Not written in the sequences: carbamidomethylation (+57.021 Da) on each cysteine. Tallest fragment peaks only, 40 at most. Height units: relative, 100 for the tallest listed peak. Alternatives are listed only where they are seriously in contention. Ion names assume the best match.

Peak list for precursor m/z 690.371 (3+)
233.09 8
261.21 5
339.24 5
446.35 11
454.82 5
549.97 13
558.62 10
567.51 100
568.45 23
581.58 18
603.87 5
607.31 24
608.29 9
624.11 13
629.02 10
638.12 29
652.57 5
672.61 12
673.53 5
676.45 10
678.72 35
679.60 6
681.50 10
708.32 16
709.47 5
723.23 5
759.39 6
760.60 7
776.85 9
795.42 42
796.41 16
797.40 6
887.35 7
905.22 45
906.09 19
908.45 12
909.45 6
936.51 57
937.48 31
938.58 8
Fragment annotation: 607.31: y5, 708.32: y6, 795.42: y7, 908.45: y8, 454.82: y8++, 567.51: y10++, 624.11: y11++, 652.57: y12++, 905.22: y16++, 603.87: y16+++, 261.21: b2, 936.51: b8, 581.58: b10++, 638.12: b11++, 681.50: b12++, 760.60: b14++, 629.02: b11-H2O++, 672.61: b12-H2O++, 233.09: a2, 608.29: y5 isotope, 709.47: y6 isotope, 796.41: y7 isotope, 909.45: y8 isotope, 937.48: b8 isotope
Peptide call: FITEKFGIPQISTGDM(+15.99)LR, probability 0.99
Modifications: oxidation on M16; Chemical formula: C93H149N23O28S; Theoretical neutral mass: 2068.0663 Da; Matched intensity: 73%; Cleavages seen: 9 of 17; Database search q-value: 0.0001; Observed mass: 2068.091 Da; Order taken from the database: F1-I2, T3-F6, P9-Q10, D15-R18

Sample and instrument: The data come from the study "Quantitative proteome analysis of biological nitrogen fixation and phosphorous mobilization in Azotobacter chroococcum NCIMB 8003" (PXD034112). Sample conditions: organism: Azotobacter chroococcum; strain: NCIMB 8003; material: cells. Digest: trypsin. Spectra were recorded on Orbitrap Fusion using CID fragmentation. Expect fragment mass errors of up to 0.5 m/z.